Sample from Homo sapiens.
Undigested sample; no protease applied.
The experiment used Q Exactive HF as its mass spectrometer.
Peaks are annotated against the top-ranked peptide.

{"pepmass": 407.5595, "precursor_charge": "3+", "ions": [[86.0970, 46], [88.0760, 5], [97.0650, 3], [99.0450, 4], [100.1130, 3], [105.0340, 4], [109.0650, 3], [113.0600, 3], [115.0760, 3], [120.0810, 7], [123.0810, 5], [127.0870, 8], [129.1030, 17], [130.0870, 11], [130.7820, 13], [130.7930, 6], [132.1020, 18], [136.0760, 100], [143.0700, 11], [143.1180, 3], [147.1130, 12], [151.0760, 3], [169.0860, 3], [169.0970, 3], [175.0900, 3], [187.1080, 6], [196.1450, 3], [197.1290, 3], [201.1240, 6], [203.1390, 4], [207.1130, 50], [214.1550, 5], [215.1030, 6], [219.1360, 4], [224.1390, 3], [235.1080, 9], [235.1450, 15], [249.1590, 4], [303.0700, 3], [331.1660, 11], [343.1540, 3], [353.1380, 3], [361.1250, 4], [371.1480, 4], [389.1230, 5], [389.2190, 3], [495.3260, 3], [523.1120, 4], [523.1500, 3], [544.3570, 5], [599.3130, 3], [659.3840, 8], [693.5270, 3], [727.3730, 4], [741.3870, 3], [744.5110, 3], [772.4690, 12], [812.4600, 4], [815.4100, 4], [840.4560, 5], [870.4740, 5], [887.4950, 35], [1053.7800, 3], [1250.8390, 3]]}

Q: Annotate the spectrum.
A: immonium L/I (86.0970); y1-H2O (129.1030); y1-NH3 (130.0870); immonium Y (136.0760); y1 (147.1130); VD-CO internal (187.1080); a2 (207.1130); VD internal (215.1030); b2 (235.1080); y4 (544.3570); y5 (659.3840); y6 (772.4690); b7-H2O (815.4100); y7-NH3 (870.4740); y7 (887.4950)

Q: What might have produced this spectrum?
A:
1. AYVDLDRQLK, 0.99